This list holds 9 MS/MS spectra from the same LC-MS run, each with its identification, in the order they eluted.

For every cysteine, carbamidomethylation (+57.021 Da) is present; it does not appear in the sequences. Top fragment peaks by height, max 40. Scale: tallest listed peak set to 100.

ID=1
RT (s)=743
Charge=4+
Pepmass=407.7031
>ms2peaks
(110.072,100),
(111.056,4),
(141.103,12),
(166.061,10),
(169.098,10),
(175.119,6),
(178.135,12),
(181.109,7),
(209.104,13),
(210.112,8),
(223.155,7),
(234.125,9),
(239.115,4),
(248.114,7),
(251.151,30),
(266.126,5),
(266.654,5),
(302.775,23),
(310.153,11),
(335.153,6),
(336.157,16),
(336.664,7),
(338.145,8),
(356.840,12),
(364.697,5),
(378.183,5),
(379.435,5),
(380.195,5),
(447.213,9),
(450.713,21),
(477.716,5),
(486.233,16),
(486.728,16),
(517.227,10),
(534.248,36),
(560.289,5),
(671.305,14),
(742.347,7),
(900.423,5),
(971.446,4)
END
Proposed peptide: LHATHPAGTAHQACR
Probability correct: 99%
Matched intensity: 78%; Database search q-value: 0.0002
Assignments:
110.072 immonium H
141.103 internal PA-CO
169.098 internal PA
175.119 y1
181.109 internal HA-CO
209.104 internal HA
223.155 a2
239.115 internal TH
248.114 y6+++
251.151 b2
266.126 internal HQ
310.153 internal HAT
335.153 y2
336.157 y5++
356.840 y10+++
364.697 b7++
379.435 y14++++
447.213 internal HATH
450.713 y8++
477.716 y9-NH3++
486.233 y9++
517.227 y4-NH3
534.248 y4
560.289 b5
671.305 y5
742.347 y6
900.423 y8
971.446 y9

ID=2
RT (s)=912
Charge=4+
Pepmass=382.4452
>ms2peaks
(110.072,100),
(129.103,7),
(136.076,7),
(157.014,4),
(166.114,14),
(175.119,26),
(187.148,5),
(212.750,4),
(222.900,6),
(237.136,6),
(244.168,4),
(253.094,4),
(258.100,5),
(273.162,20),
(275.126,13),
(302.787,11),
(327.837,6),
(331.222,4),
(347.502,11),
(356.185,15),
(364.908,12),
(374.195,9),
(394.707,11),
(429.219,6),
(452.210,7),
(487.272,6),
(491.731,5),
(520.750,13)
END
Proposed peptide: HHVLHDQDVDRR
Probability correct: 99%
Matched intensity: 77%; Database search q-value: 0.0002; Organism: Rattus norvegicus
Assignments:
110.072 immonium H
166.114 y2++
175.119 y1
237.136 internal HV
253.094 internal HD
273.162 y4++
275.126 b2
331.222 y2
347.502 y8+++
356.185 b3-H2O
374.195 b3
394.707 y6++
429.219 y3-NH3
487.272 b4
491.731 b8++
520.750 y8++

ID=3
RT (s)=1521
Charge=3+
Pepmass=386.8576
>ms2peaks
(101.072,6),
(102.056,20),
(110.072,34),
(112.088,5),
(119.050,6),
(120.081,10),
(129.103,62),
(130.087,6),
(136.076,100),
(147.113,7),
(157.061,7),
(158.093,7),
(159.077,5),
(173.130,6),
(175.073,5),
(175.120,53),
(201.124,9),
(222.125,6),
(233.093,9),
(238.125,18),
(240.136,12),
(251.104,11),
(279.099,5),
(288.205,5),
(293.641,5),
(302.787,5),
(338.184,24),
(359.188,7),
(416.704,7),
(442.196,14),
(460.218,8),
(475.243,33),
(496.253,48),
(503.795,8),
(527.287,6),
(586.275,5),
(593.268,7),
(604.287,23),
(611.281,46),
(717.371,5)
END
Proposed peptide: [-17.0265]-QKSDIEHYR
Probability correct: 99%
Matched intensity: 59%; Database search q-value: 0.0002
Assignments:
101.072 immonium Q
102.056 immonium E
110.072 immonium H
112.088 immonium R-NH3
136.076 immonium Y
158.093 y1-NH3
175.120 y1
222.125 b2-H2O
238.125 y3++
240.136 b2
293.641 y4-H2O++
338.184 y2
359.188 y5++
416.704 y6++
442.196 b4
460.218 y7++
475.243 y3
586.275 y4-H2O
604.287 y4
717.371 y5

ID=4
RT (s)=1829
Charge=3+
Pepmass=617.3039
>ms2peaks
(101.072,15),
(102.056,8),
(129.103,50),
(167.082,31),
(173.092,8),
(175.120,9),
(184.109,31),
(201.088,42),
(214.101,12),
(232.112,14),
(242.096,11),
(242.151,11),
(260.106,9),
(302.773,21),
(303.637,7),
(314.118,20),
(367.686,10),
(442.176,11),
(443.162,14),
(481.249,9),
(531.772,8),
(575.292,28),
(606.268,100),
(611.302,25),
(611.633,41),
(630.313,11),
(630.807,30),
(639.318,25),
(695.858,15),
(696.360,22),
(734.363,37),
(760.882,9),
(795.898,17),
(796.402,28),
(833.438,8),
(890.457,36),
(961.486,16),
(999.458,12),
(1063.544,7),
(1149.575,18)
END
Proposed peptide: QMAEIQSTAGVKPSCSR
Probability correct: 99%
Matched intensity: 81%; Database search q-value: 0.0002
Assignments:
101.072 a1
102.056 immonium E
173.092 internal TA
175.120 y1
201.088 internal AE
232.112 a2
242.096 b2-H2O
242.151 internal IQ
260.106 b2
303.637 y5++
314.118 b3-NH3
367.686 y6++
442.176 b4-H2O
443.162 b4-NH3
481.249 y9++
531.772 y10++
575.292 y11++
606.268 y5
611.302 precursor-H2O+++
611.633 precursor-NH3+++
630.313 y12-H2O++
630.807 y12-NH3++
639.318 y12++
695.858 y13++
696.360 y13++ iso1
734.363 y6
795.898 y15++
796.402 y15++ iso1
833.438 y7
890.457 y8
961.486 y9
999.458 b10-H2O
1149.575 y11

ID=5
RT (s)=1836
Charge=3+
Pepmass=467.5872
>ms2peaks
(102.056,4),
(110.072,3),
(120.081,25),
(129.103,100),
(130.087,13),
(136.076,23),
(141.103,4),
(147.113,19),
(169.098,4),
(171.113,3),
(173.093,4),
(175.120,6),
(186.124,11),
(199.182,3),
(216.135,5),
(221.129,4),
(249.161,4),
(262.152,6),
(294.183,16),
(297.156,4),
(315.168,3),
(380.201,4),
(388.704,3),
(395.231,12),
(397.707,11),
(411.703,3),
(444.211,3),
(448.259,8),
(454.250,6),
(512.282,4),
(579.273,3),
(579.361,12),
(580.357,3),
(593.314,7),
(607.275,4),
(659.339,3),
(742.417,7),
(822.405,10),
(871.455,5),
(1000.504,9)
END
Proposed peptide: SKGKEEYIATFK
Probability correct: 99%
Matched intensity: 78%; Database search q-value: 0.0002
Assignments:
102.056 immonium E
120.081 immonium F
129.103 y1-H2O
130.087 y1-NH3
136.076 immonium Y
147.113 y1
173.093 internal AT
186.124 internal KG
216.135 b2
294.183 y2
297.156 internal GKE-H2O
315.168 internal GKE
395.231 y3
411.703 b7++
444.211 internal GKEE
448.259 y4-H2O
512.282 b5-H2O
593.314 y10++
659.339 b6
742.417 y6
822.405 b7
871.455 y7
1000.504 y8

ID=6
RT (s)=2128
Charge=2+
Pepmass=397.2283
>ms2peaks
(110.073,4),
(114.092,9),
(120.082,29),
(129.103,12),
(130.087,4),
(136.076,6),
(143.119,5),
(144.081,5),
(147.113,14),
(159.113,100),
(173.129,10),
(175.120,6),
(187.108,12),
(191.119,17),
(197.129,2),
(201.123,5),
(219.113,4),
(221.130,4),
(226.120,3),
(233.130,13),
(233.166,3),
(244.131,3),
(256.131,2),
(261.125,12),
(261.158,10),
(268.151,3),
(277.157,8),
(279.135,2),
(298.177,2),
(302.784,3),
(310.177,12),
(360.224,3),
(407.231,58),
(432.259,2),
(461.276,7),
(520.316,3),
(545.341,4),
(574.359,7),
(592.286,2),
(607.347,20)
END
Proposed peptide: SVSLPYK
Probability correct: 99%
Matched intensity: 66%; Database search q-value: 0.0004
Assignments:
129.103 y1-H2O
130.087 y1-NH3
136.076 immonium Y
147.113 y1
159.113 a2
173.129 internal SL-CO
187.108 b2
201.123 internal SL
233.130 internal PY-CO
256.131 b3-H2O
261.125 internal PY
298.177 internal SLP
310.177 y2
407.231 y3
520.316 y4
607.347 y5

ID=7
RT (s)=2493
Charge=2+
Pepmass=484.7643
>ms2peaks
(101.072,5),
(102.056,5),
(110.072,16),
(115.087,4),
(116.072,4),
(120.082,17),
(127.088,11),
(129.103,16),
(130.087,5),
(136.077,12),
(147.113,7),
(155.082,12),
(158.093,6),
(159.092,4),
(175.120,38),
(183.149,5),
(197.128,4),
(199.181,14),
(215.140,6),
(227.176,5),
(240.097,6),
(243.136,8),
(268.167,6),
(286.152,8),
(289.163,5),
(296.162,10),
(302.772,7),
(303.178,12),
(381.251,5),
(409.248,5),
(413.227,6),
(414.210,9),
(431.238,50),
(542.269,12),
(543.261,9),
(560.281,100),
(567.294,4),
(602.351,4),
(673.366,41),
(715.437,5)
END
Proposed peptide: [-17.0265]-QALLEQQR
Probability correct: 99%
Matched intensity: 71%; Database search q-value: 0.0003
Assignments:
101.072 immonium Q
102.056 immonium E
155.082 a2
158.093 y1-NH3
175.120 y1
199.181 internal LL-CO
215.140 internal LE-CO
227.176 internal LL
243.136 internal LE
268.167 a3
286.152 y2-NH3
296.162 b3
303.178 y2
381.251 a4
409.248 b4
413.227 y3-H2O
414.210 y3-NH3
431.238 y3
542.269 y4-H2O
560.281 y4
673.366 y5

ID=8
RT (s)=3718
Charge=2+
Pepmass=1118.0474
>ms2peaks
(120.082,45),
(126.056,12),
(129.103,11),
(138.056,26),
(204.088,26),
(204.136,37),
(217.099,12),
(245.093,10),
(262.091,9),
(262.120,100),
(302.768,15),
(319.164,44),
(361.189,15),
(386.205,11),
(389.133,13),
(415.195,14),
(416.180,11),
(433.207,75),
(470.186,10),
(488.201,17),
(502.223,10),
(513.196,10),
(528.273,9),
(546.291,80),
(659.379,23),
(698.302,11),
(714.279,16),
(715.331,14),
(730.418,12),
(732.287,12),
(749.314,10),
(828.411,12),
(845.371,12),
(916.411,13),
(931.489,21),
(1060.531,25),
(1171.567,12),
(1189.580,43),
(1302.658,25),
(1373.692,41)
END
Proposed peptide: FNVGTDDIAIEESNAIINDGK
Probability correct: 99%
Matched intensity: 78%; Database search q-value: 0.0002
Assignments:
120.082 immonium F
129.103 y1-H2O
204.136 y2
245.093 b2-NH3
262.120 b2
319.164 y3
361.189 b3
386.205 internal SNAI
389.133 internal GTDD
415.195 y4-H2O
416.180 y4-NH3
433.207 y4
528.273 y5-H2O
546.291 y5
659.379 y6
730.418 y7
732.287 b7-NH3
749.314 b7
845.371 b8-NH3
916.411 b9-NH3
931.489 y9
1060.531 y10
1171.567 y11-H2O
1189.580 y11
1302.658 y12
1373.692 y13

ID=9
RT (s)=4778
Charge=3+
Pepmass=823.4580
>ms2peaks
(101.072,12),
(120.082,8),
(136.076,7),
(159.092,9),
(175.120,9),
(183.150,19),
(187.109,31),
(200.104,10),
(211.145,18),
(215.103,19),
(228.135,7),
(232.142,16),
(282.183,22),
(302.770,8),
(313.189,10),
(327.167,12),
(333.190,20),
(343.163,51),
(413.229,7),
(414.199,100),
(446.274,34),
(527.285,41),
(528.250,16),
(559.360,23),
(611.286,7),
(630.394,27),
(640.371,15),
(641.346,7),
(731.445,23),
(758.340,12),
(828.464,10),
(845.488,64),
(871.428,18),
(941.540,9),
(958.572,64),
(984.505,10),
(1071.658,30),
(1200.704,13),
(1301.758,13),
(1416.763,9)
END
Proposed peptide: DVQAILPLAMDTEIINTAILTGR
Probability correct: 99%
Matched intensity: 86%; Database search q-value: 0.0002
Assignments:
101.072 immonium Q
175.120 y1
183.150 internal LP-CO
187.109 a2
200.104 internal QA
211.145 internal LP
215.103 b2
228.135 internal VQ
232.142 y2
282.183 internal PLA
313.189 internal QAI
333.190 y3
343.163 b3
414.199 b4
446.274 y4
527.285 b5
528.250 internal PLAMD
559.360 y5
630.394 y6
640.371 b6
731.445 y7
828.464 y8-NH3
845.488 y8
941.540 y9-NH3
958.572 y9
1071.658 y10
1200.704 y11
1301.758 y12

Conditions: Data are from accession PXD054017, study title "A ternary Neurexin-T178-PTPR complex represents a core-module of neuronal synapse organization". The study's record names Mus musculus and Rattus norvegicus. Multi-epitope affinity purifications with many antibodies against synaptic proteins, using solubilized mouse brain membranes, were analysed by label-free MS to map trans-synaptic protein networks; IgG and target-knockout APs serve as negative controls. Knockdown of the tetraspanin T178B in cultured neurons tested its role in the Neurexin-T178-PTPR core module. Cleavage enzyme: trypsin. Fragmentation used: HCD.